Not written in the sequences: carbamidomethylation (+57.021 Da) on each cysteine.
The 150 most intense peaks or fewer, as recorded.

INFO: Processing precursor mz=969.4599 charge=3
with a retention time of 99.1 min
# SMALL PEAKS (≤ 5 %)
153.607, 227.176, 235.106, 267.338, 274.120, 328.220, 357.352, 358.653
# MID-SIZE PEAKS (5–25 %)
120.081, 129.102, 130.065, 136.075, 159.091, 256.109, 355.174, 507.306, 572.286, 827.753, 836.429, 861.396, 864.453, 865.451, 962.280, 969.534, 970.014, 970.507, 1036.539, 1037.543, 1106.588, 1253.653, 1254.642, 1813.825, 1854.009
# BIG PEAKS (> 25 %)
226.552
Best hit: WSVMSFLEIGDFENNTSIVDDKGFR (60%)
Measured neutral mass: 2905.358 Da
Explained peaks: imm. F = 120.081 | imm. W = 159.091 | b(2)-H2O = 256.109 | b(2) = 274.120 | b(3)-H2O = 355.174 | y(4) = 507.306 | y(7) = 836.429 | y(9) = 1036.539 | y(9) 13C = 1037.543 | y(16) = 1813.825

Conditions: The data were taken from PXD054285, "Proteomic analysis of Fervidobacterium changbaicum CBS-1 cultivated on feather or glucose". This sample is of Fervidobacterium changbaicum origin. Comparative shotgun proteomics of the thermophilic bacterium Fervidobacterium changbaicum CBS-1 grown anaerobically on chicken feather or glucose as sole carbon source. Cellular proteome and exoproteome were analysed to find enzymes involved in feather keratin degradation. Recorded for this sample: strain: CBS-1; genome: CP026721. Proteins were proteolysed with trypsin. Note that the instrument was Orbitrap Exploris 480.